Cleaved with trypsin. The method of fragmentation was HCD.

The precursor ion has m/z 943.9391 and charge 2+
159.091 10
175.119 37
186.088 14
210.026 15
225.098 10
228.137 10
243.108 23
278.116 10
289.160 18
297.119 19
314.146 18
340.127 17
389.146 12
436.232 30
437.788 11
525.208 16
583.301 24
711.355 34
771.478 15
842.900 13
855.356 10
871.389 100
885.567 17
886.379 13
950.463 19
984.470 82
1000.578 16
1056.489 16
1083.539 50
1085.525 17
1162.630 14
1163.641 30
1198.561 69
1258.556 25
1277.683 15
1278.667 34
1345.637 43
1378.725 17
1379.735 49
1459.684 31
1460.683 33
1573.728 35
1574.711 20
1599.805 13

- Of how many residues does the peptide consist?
  It has 15 residues.

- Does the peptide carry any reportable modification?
  Yes, this peptide has carbamidomethylation on C10.

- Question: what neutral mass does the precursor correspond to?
  1885.864 Da, which is the difference m/z − 1.00728 multiplied by 2.

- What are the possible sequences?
  ANQNNFDVIC(cam)QFFNR [near certain]

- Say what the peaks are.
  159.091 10 unknown
175.119 37 y1
186.088 14 b2
210.026 15 unknown
225.098 10 unknown
228.137 10 unknown
243.108 23 internal NQ
278.116 10 unknown
289.160 18 y2
297.119 19 b3-NH3
314.146 18 b3
340.127 17 unknown
389.146 12 unknown
436.232 30 y3
437.788 11 unknown
525.208 16 b5-NH3
583.301 24 y4
711.355 34 y5
771.478 15 unknown
842.900 13 unknown
855.356 10 unknown
871.389 100 y6
885.567 17 unknown
886.379 13 b8-NH3
950.463 19 unknown
984.470 82 y7
1000.578 16 unknown
1056.489 16 unknown
1083.539 50 y8
1085.525 17 unknown
1162.630 14 unknown
1163.641 30 unknown
1198.561 69 y9
1258.556 25 unknown
1277.683 15 unknown
1278.667 34 unknown
1345.637 43 y10
1378.725 17 unknown
1379.735 49 unknown
1459.684 31 y11
1460.683 33 y11 13C
1573.728 35 y12
1574.711 20 unknown
1599.805 13 unknown

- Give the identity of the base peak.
  The m/z 871.389 peak is y6, meaning the last 6 residues (CQFFNR), charge 1+.

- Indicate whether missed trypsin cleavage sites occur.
  Zero.